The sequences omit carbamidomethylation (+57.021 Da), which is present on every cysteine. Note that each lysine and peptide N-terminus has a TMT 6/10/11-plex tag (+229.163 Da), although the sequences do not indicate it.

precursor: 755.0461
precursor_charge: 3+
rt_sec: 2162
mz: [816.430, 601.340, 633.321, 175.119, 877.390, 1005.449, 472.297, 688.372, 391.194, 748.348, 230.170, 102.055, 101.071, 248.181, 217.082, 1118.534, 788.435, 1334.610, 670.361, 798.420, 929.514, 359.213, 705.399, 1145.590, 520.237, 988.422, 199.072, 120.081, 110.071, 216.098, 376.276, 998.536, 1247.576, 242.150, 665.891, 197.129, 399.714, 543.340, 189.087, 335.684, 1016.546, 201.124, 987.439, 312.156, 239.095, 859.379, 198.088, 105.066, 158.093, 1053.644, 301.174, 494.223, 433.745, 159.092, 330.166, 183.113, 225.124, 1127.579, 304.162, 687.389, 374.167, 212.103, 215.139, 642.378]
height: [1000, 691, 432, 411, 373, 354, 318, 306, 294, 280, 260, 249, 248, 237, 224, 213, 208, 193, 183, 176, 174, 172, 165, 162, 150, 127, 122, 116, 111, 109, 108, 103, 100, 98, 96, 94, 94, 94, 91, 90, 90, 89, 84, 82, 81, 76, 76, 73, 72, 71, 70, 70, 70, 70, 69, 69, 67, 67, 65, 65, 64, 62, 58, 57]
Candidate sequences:
- ELESQISELQEDLESER - very strong
Mods: only the fixed ones
Molecular formula: C91[13C]4H156N23[15N]O39
Matched intensity: 82%
Cleavages seen: 16 of 16
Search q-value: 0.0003
Source protein: Myosin-9 (MYH9, P35579)
Species: Homo sapiens
Residues the ladder does not order: none
Marked peaks: 101.07 = imm. Q; 102.06 = imm. E; 158.09 = y1-NH3; 175.12 = y1; 183.11 = internal IS-H2O; 189.09 = internal ES-CO; 198.09 = internal SQ-H2O; 199.07 = internal ES-H2O; 201.12 = internal IS; 216.10 = internal SQ; 217.08 = internal ES; 230.17 = whole tag; 242.15 = internal QI; 304.16 = y2; 312.16 = internal LES-H2O; 330.17 = internal LES; 359.21 = b1; 374.17 = y3-NH3; 391.19 = y3; 472.30 = b2; 494.22 = y8-H2O^2+; 520.24 = y4; 601.34 = b3; 633.32 = y5; 670.36 = b4-H2O; 688.37 = b4; 748.35 = y6; 788.44 = a5; 798.42 = b5-H2O; 816.43 = b5; 859.38 = y7-H2O; 877.39 = y7; 929.51 = b6; 987.44 = y8-H2O; 988.42 = y8-NH3; 998.54 = b7-H2O; 1005.45 = y8; 1016.55 = b7; 1118.53 = y9; 1127.58 = b8-H2O; 1145.59 = b8; 1247.58 = y10; 1334.61 = y11

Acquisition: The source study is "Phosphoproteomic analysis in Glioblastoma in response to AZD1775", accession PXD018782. Sample species: Homo sapiens. The protease here was trypsin. MS2 fragmentation method: HCD.